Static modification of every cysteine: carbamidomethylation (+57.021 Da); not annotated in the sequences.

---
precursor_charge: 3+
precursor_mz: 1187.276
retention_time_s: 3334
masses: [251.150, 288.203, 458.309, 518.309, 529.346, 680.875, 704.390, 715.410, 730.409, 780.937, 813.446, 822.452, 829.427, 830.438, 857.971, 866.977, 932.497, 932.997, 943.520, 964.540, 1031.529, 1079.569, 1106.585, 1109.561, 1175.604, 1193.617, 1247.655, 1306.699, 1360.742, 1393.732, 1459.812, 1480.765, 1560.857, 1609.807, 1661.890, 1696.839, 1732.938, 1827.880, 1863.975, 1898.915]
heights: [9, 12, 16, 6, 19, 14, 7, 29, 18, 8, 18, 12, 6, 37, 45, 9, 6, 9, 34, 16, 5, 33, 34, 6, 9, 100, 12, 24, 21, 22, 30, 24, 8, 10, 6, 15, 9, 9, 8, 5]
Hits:
* HLPGIWFLDPALVTTAMSESSISYLDGEAGILR (0.99)
Intensity explained: 95%; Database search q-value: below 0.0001; Taxon: Ferrimicrobium acidiphilum; Observed mass: 3558.806 Da; Order not fixed by the main ion series: H1-L2, P3-I5, F7-L8, P10-A11, G27-E28, G30-I31, L32-R33
Fragment annotation: {"251.150": "b2", "288.203": "y2", "458.309": "y4", "518.309": "b5", "529.346": "y5", "680.875": "b12^2", "704.390": "b6", "715.410": "y7", "730.409": "b13^2", "780.937": "b14^2", "822.452": "b15-H2O^2", "830.438": "y8", "857.971": "b16-H2O^2", "866.977": "b16^2", "932.497": "b17^2", "932.997": "b17^2 isotope", "943.520": "y9", "964.540": "b8", "1031.529": "b19-H2O^2", "1079.569": "b9", "1106.585": "y10", "1175.604": "y11-H2O", "1193.617": "y11", "1247.655": "b11", "1306.699": "y12", "1360.742": "b12", "1393.732": "y13", "1459.812": "b13", "1480.765": "y14", "1560.857": "b14", "1609.807": "y15", "1696.839": "y16", "1732.938": "b16", "1827.880": "y17", "1863.975": "b17", "1898.915": "y18"}

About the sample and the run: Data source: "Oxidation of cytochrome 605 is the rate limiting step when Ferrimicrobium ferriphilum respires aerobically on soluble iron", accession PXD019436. Organism of origin: Ferrimicrobium acidiphilum DSM 19497. Experimental condition: strain: DSM 19497; material: cells. The sample was digested using trypsin. Precursors were fragmented using HCD; instrument: Orbitrap Fusion.